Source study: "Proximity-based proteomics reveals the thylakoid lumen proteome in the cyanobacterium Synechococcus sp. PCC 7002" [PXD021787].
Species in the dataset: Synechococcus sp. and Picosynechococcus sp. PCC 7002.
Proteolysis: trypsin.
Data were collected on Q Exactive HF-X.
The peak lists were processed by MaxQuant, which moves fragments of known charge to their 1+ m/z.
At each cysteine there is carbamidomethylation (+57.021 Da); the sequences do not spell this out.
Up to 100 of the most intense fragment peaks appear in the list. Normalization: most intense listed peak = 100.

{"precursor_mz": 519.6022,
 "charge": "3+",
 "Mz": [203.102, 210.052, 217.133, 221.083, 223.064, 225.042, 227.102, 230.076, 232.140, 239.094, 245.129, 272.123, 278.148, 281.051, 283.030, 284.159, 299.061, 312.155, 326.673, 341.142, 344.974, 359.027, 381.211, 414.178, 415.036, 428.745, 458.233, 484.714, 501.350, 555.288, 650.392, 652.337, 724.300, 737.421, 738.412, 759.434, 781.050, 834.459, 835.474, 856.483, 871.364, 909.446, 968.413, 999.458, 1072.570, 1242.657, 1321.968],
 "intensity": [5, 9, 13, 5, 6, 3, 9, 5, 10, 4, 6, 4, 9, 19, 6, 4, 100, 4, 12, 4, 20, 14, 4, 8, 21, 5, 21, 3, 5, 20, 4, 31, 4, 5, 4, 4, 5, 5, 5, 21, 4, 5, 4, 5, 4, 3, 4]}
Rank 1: VGDNVTDPEEVRVK (confidence 0.90)
PTMs: none
Calculated mass: 1555.7842 Da
Explained intensity: 9%
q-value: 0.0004
Protein match: NAD(P)H-quinone oxidoreductase subunit J (ndhJ, Q8KX38)
Position in protein: 90-103
Observed mass: 1555.785 Da
Residues the ladder does not order: V1-D3, N4-V5, T6-D7, V11-K14
Assigned peaks:
m/z 501.350: y4
m/z 759.434: y6
m/z 856.483: y7
m/z 428.745: y7^2
m/z 1072.570: y9
m/z 272.123: b3